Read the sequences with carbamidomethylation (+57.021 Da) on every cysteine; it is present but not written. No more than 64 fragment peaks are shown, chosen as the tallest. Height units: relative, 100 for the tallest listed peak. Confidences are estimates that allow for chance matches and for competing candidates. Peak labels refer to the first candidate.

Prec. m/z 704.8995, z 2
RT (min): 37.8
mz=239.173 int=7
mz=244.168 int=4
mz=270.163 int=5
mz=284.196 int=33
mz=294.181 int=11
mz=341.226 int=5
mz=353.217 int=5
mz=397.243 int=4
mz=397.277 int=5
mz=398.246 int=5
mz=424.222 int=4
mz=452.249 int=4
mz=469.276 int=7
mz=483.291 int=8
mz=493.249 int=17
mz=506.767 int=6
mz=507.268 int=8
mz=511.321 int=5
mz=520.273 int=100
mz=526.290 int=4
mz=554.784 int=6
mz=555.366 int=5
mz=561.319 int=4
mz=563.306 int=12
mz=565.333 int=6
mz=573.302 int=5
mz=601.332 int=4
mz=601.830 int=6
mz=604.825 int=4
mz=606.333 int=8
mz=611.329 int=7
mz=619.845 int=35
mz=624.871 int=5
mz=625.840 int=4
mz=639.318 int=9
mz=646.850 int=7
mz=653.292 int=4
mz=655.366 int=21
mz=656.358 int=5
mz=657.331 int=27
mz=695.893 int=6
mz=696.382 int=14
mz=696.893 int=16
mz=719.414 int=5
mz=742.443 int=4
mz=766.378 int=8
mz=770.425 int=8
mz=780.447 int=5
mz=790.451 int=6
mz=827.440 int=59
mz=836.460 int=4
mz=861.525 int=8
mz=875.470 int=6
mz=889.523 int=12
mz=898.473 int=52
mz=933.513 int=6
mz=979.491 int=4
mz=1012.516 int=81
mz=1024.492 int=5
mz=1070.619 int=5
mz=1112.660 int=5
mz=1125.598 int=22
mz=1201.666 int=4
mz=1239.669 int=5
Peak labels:
ion	m/z
b3	284.196
y2	294.181
b4	397.277
y9²⁺	506.767
y9²⁺ isotope	507.268
b5	511.321
y4	520.273
y10-NH3²⁺	554.784
y10²⁺	563.306
b6-NH3	565.333
y11-NH3²⁺	611.329
y11²⁺	619.845
y5-H2O	639.318
y12-NH3²⁺	646.850
y12²⁺	655.366
y5	657.331
p-H2O²⁺	695.893
p-NH3²⁺	696.382
y6	770.425
y7	827.440
a9	861.525
b9	889.523
y8	898.473
y9	1012.516
y10	1125.598
Sequences that fit:
  VALLNAGLHPEFK: 99%
Modified residues: none
Precursor mass error: -2.1 ppm
Matched intensity: 72%
Bonds covered: 10 of 12
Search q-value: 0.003
Termini: one end was not made by the enzyme
Order not fixed by the main ion series: P10-E11, F12-K13

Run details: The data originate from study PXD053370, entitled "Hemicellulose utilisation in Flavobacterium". Taxon: Flavobacterium sp. F52. The sample: strain: DSM2064 (UW101); material: whole cells; medium: minimal A medium with xyloglucan. Enzymatic digestion was performed using trypsin. Tandem mass spectra were obtained on Orbitrap Fusion.